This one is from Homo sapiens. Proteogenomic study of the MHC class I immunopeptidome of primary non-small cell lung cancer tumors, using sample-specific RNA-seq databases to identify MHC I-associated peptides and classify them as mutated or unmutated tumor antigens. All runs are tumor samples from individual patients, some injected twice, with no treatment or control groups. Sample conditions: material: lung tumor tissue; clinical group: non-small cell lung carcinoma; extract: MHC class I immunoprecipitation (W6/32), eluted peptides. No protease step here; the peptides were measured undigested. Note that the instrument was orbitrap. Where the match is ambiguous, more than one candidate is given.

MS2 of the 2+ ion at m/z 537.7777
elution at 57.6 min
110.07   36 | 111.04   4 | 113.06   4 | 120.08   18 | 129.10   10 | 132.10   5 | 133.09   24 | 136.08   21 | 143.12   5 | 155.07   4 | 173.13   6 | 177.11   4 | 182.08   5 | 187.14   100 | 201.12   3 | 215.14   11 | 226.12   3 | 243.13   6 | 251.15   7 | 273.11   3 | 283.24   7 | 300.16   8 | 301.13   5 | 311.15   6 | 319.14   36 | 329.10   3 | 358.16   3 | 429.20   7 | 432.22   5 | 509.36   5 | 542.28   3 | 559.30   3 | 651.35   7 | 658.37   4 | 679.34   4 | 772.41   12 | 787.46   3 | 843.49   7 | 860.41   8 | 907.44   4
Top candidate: TIADLELHY
Posterior probability: 0.98
Calculated mass: 1073.5393 Da
Explained intensity: 62%
Bond coverage: 4 of 8
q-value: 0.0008
Source protein: Desmoplakin (DSP, P15924)
Protein positions: 579-587
Neutral mass: 1073.541 Da
Residues whose order the peaks leave open: T1-I2, A3-E6
Marked peaks:
  110.07 immonium H
  136.08 immonium Y
  182.08 y1+
  187.14 a2+
  215.14 b2+
  243.13 internal LE
  251.15 internal LH
  300.16 internal IAD
  301.13 y2-H2O+
  319.14 y2+
  358.16 internal DLE
  429.20 internal ADLE
  432.22 y3+
  860.41 y7+